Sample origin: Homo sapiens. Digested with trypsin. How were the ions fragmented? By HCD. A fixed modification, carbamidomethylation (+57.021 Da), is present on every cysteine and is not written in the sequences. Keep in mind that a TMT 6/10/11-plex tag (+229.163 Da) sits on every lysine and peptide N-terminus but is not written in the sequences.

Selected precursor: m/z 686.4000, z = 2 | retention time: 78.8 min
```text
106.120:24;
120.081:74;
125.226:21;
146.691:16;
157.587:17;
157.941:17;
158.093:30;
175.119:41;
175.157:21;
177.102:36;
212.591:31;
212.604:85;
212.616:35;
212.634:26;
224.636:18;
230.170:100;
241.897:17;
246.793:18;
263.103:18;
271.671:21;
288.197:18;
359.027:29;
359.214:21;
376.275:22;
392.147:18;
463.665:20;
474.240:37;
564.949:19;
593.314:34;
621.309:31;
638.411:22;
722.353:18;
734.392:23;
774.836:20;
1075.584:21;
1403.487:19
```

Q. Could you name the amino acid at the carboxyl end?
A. K = lysine.

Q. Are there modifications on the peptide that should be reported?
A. No, none.

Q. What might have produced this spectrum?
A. EDFLVYK
Posterior probability: 0.90

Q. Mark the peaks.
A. 376.28 y(1), 638.41 y(3), 359.21 b(1), 474.24 b(2), 621.31 b(3), 734.39 b(4), 593.31 a(3), 120.08 imm(F), 230.17 cleaved tag

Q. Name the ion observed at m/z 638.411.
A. The peak at m/z 638.411 belongs to y(3), i.e. the last 3 residues (VYK), charge 1+.

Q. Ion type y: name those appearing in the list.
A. y1 and y3.

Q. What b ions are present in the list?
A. b1, b2, b3 and b4.

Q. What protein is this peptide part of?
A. Golgi integral membrane protein 4 (GOLIM4, O00461), residues 87 to 93.